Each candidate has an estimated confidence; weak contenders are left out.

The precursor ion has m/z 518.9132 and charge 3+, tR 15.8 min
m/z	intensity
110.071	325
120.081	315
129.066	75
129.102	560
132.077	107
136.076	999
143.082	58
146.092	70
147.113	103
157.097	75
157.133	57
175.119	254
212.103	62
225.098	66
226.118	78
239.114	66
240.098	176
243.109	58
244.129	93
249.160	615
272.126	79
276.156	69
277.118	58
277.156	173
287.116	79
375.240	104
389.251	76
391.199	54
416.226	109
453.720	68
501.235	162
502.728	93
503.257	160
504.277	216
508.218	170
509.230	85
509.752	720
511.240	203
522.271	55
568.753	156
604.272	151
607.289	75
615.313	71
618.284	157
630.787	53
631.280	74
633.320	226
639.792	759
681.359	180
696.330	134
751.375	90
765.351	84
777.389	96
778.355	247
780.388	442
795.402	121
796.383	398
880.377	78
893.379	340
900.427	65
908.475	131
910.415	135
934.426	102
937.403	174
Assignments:
* 175.119 = y1 +R
* 508.218 = y4 +TCE
* 607.289 = y5 +V
* 778.355 = y7 +GN
* 893.379 = y8 +D
* 511.240 = y9^2 +K
* 568.753 = y10^2 +D
* 604.272 = y11^2 +A
* 639.792 = y12^2 +A
* 696.330 = y13^2 +L
* 277.156 = b2 +YL
* 502.728 = y9-NH3^2
* 630.787 = y12-H2O^2
* 631.280 = y12-NH3^2
* 249.160 = a2
* 136.076 = Imm-Y
Putative peptide: YLAADKDGNVTCER
ID confidence: 99%
Other candidates: none
Chemical formula: C64H103N19O24S; Theoretical neutral mass: 1553.7144 Da; Bonds covered: 10 of 13; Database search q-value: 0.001; Protein: Fascin (Fscn1, Q61553); Residues: 69-82; Taxon: Mus musculus; Neutral mass: 1553.718 Da; Residues whose order the peaks leave open: G8-N9, T11-E13

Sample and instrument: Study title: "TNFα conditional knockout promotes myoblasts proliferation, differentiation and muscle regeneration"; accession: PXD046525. The sample was sourced from Mus musculus. Sample details: material: primary myoblasts; genotype: floxed control (Tnf flox); time: 2 days differentiation; extract: cytoplasmic protein fraction. The digest was prepared with trypsin. MS/MS on Orbitrap Exploris 480, fragmentation by HCD.